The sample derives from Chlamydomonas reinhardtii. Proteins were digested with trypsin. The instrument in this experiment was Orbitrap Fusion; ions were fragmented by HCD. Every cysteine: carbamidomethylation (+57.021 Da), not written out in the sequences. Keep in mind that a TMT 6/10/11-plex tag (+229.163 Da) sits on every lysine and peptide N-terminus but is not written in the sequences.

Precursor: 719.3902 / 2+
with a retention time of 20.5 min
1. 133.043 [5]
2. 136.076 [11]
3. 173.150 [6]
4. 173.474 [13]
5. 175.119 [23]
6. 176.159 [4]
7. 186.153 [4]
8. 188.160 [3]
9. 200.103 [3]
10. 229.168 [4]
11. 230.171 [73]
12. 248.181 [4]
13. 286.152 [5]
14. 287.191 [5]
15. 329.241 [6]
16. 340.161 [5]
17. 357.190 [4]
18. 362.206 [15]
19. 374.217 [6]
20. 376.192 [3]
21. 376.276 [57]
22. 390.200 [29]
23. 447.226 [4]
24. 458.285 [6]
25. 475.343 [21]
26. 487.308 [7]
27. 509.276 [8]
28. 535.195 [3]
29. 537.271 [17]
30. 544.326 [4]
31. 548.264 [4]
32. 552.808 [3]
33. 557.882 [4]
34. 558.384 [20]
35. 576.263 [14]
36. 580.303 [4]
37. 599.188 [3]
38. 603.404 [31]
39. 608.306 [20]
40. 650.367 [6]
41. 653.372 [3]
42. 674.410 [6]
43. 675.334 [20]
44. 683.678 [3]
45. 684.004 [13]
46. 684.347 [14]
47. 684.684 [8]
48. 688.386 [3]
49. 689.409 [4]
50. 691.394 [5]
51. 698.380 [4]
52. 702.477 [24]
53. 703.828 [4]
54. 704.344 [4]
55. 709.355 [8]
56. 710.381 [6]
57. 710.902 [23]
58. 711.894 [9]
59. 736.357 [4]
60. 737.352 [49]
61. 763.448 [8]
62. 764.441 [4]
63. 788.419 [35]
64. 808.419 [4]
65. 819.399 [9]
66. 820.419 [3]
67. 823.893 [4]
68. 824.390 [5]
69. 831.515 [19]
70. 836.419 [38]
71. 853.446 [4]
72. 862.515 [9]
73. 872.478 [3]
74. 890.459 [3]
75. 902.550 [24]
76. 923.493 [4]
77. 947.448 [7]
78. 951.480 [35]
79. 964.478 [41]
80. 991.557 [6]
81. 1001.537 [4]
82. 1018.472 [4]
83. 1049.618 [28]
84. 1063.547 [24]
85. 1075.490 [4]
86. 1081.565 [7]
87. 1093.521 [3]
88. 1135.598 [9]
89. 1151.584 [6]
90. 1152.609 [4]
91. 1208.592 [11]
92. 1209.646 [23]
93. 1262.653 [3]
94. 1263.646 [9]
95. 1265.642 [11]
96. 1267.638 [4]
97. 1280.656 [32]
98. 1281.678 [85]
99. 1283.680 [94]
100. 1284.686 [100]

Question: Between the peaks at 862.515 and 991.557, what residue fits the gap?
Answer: Difference 129.042, in line with glutamate (E) (residue mass 129.043).

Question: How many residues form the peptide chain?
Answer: The peptide is 10 residues long.

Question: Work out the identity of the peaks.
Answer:
y1 +R: 175.119
y3 +AQ: 374.217
y4 +I: 487.308
y5 +Y: 650.367
y6 +L: 763.448
y7 +V: 862.515
y8 +E: 991.557
y9 +C: 1151.584
b1 +G: 287.191
b2 +C: 447.226
b3 +E: 576.263
b4 +V: 675.334
b5 +L: 788.419
b6 +Y: 951.480
b8 +IA: 1135.598
b9 +Q: 1263.646
y2-NH3: 286.152
y3-NH3: 357.190
a3: 548.264
a6: 923.493
prec-H2O++: 710.381
C(cam) immonium: 133.043
Y immonium: 136.076
intact tag: 230.171

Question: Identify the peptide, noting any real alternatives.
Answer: GCEVLYIAQR
Estimated probability: 99%

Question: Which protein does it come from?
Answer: Uncharacterized protein (CHLRE_01g010400v5, A8HP72), residues 114 to 123.

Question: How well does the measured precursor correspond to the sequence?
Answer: With a calculated m/z of 719.3897, the error comes to +0.7 ppm.

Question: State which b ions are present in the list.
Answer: b1, b2, b3, b4, b5, b6, b8 and b9.

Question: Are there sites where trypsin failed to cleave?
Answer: No missed cleavages.